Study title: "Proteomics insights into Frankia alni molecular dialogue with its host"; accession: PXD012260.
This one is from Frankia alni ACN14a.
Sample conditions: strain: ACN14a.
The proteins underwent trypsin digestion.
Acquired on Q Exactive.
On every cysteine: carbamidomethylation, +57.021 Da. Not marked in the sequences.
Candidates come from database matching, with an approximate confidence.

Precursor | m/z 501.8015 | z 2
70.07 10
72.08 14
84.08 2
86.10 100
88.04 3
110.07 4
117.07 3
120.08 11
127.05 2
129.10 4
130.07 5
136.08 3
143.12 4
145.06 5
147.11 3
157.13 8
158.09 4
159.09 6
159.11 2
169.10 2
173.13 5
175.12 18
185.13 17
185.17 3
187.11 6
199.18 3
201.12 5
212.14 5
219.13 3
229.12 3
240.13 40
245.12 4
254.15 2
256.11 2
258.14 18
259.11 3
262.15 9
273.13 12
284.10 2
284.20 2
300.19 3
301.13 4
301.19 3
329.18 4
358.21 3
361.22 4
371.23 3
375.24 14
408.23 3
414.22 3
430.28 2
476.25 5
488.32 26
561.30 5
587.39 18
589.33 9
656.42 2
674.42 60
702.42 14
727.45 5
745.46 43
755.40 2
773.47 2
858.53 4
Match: GSLASVLLSR (prob. 99%)
Mods: none
Calculated monoisotopic mass: 1001.5869 Da
Mass error: +1.5 ppm
Intensity explained: 75%
Bonds covered: 8 of 9
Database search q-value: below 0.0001
Protein match: ABC transporter ATP-binding protein (FRAAL4220, Q0RI10)
Residues: 168-177
Taxon: Frankia alni
Order not fixed by the main ion series: G1-S2
Ion assignments:
y1	175.12
y2	262.15
y3	375.24
y4	488.32
y5	587.39
y6	674.42
y7	745.46
y8	858.53
b2	145.06
b3	258.14
b4	329.18
y1-NH3	158.09
y2-NH3	245.12
y3-NH3	358.21
y7-H2O	727.45
b2-H2O	127.05
b3-H2O	240.13
a2	117.07
a4	301.19
int. LA-CO	157.13
int. SV-CO	159.11
int. SV-H2O	169.10
int. SL-CO	173.13
int. LA	185.13
int. SV	187.11
int. SL	201.12
int. SVL	300.19
int. LASV	371.23
Imm-V	72.08
Imm-L/I	86.10